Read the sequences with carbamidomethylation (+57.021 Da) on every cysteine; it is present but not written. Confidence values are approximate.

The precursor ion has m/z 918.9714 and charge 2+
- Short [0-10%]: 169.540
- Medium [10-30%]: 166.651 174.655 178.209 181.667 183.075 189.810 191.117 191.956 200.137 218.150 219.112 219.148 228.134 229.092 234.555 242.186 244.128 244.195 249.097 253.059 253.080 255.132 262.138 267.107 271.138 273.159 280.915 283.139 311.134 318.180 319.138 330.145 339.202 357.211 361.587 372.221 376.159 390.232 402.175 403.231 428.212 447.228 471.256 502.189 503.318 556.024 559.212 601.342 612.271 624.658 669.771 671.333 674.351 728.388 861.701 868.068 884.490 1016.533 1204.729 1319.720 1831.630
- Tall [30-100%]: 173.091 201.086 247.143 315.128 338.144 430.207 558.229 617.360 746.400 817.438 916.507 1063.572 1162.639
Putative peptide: EAFGNGVVFVAENLKDK
Conf.: almost certain
PTMs: none; Molecular formula: C83H129N21O26; Precursor mass error: -7.4 ppm; Backbone bonds with an ion: 10 of 16; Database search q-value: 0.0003; Protein: 4-hydroxy-tetrahydrodipicolinate reductase (Fjoh_3327, A5FEM3); Protein's organism: Flavobacterium johnsoniae; Observed mass: 1835.928 Da; Residues whose order the peaks leave open: E1-A2, F3-V7, D16-K17
Annotation:
- y2, 262.138
- y3, 390.232
- y4, 503.318
- y5, 617.360
- y6, 746.400
- y7, 817.438
- y8, 916.507
- y9, 1063.572
- y10, 1162.639
- b2, 201.086
- y2-18, 244.128
- y3-18, 372.221
- y6-18, 728.388
- b2-18, 183.075
- b3-18, 330.145
- b5-17, 502.189
- b6-18, 558.229
- b6-17, 559.212
- a2, 173.091
- internal AF-28, 191.117
- internal NL-28, 200.137
- internal AF, 219.112
- internal VF-28, 219.148
- internal NL, 228.134
- internal GNG, 229.092
- internal LK, 242.186
- internal VF, 247.143
- internal NGV, 271.138
- internal AEN, 315.128
- internal FVA, 318.180
- internal FGN, 319.138
- internal LKD, 357.211
- internal FGNG, 376.159
- internal GVVF, 403.231
- internal AENL, 428.212
- internal NLKD, 471.256

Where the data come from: Sample organism: Flavobacterium johnsoniae UW101. Sample conditions: strain: UW101; material: soluble fraction; extract: SDS-PAGE gel bands, trypsin digest. Protein digestion was performed with trypsin. The instrument used was Orbitrap Fusion Lumos.